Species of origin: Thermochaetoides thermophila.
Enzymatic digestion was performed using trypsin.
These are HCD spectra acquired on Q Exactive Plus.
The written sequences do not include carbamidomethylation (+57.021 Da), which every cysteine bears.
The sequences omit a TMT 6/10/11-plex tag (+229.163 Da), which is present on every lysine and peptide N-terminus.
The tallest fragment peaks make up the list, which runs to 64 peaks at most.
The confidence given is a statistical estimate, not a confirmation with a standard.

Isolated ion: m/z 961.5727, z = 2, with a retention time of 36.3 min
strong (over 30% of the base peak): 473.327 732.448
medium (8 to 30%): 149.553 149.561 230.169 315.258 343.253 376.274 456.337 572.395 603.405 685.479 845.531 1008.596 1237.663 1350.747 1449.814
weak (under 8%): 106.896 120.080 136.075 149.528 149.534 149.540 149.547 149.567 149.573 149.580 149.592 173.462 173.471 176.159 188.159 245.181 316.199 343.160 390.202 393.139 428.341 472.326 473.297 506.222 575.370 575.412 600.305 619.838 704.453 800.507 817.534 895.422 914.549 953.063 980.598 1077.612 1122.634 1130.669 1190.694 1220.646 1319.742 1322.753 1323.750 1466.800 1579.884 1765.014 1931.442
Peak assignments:
mz,ion
120.080,imm. F
136.075,imm. Y
230.169,intact tag
315.258,a(1)
343.160,NDI internal
343.253,b(1)
376.274,y(1)
390.202,IFE internal
393.139,YND internal
428.341,a(2)
456.337,b(2)
473.327,y(2)
506.222,LYND internal
572.395,y(3)
575.412,a(3)
603.405,b(3)
685.479,y(4)
704.453,a(4)
732.448,b(4)
800.507,y(5)
817.534,a(5)
845.531,b(5)
914.549,y(6)
953.063,p-NH3^2+
980.598,a(6)
1008.596,b(6)
1077.612,y(7)
1122.634,b(7)
1190.694,y(8)
1220.646,b(8)-NH3
1237.663,b(8)
1319.742,y(9)
1322.753,a(9)
1323.750,a(9) M+1
1350.747,b(9)
1449.814,b(10)
1466.800,y(10)
1579.884,y(11)
Putative peptide: IIFELYNDIVPK
Probability: 99%
Modified residues: only the fixed ones | Chemical formula: C87[13C]8H150N16[15N]2O23 | Theoretical neutral mass: 1921.1330 Da | Error: -1.1 ppm | Matched intensity: 85% | Protein: peptidylprolyl isomerase (CTHT_0046150, G0S9J9) | Taxon: Chaetomium thermophilum | Measured neutral mass: 1921.131 Da